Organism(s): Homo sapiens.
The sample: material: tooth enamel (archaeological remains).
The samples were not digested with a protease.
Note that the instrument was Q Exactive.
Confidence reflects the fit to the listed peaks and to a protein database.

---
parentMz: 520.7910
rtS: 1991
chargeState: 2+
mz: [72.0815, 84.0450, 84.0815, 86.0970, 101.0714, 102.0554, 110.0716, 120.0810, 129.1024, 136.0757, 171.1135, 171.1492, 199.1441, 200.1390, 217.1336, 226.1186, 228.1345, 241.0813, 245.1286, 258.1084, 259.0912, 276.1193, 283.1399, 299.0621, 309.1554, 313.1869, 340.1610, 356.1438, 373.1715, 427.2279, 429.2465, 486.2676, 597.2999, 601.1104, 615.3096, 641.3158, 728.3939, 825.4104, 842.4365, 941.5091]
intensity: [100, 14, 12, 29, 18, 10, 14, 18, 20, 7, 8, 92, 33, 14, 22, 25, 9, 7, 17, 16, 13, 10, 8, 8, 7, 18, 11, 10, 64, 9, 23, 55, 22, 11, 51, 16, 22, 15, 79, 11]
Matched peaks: 429.2465 (y4); 486.2676 (y5 +G); 615.3096 (y6 +E); 728.3939 (y7 +I); 842.4365 (y8 +N); 941.5091 (y9 +V); 199.1441 (b2 +VV); 313.1869 (b3 +N); 129.1024 (y1-H2O); 597.2999 (y6-H2O); 825.4104 (y8-NH3); 171.1492 (a2); 200.1390 (internal NI-CO); 228.1345 (internal NI); 283.1399 (internal PGQ); 340.1610 (internal GPGQ); 72.0815 (immonium V); 84.0450 (immonium E-H2O); 84.0815 (immonium K-NH3); 86.0970 (immonium L/I); 101.0714 (immonium Q); 102.0554 (immonium E)
Assignment: VVNIEGPGQK - 99%
Theoretical neutral mass: 1039.5662 Da
Mass error: +1.2 ppm
Backbone bonds with an ion: 6 of 9
Protein match: Dentin sialophosphoprotein (DSPP, Q9NZW4)
Protein positions: 420-429
Protein's organism: Homo sapiens
Observed mass: 1039.567 Da